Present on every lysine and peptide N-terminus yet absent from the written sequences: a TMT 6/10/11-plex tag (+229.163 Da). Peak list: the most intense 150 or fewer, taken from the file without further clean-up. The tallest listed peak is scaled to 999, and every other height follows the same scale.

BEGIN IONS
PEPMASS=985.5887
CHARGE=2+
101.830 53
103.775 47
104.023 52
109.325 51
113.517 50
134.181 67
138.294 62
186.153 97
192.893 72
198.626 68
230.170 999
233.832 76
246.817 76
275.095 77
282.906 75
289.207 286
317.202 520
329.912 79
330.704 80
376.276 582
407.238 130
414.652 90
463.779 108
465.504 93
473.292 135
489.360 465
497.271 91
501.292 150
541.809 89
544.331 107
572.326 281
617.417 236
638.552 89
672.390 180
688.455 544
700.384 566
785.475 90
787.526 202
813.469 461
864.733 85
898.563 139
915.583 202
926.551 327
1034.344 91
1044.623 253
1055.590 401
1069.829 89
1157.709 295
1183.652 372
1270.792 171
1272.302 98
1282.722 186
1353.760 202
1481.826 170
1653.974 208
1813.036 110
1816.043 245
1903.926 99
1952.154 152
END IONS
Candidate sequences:
1. SPSAQLLEQVAQLK 99%
Modifications: only the fixed ones
Molecular formula: C82[13C]8H154N20[15N]2O26
Theoretical neutral mass: 1969.1614 Da
Precursor mass error: +0.7 ppm
Matched intensity: 77%
From protein: Dynactin subunit 1 (DCTN1, A0A8C0SKK4)
Residues: 1183-1196
Measured neutral mass: 1969.163 Da
Marked peaks:
* 376.276 = y1 +K
* 489.360 = y2 +L
* 617.417 = y3 +Q
* 688.455 = y4 +A
* 787.526 = y5 +V
* 915.583 = y6 +Q
* 1044.623 = y7 +E
* 1157.709 = y8 +L
* 1270.792 = y9 +L
* 1653.974 = y13
* 317.202 = b1 +S
* 501.292 = b3 +PS
* 572.326 = b4 +A
* 700.384 = b5 +Q
* 813.469 = b6 +L
* 926.551 = b7 +L
* 1055.590 = b8 +E
* 1183.652 = b9 +Q
* 1282.722 = b10 +V
* 1353.760 = b11 +A
* 1481.826 = b12 +Q
* 898.563 = y6-NH3
* 289.207 = a1
* 473.292 = a3
* 544.331 = a4
* 672.390 = a5
* 785.475 = a6
* 497.271 = internal-PSAQL
* 230.170 = whole tag

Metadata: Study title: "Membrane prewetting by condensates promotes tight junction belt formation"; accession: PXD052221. The sample comes from Canis lupus familiaris. Proteolysis was carried out with trypsin. The instrument used was Orbitrap Fusion Lumos.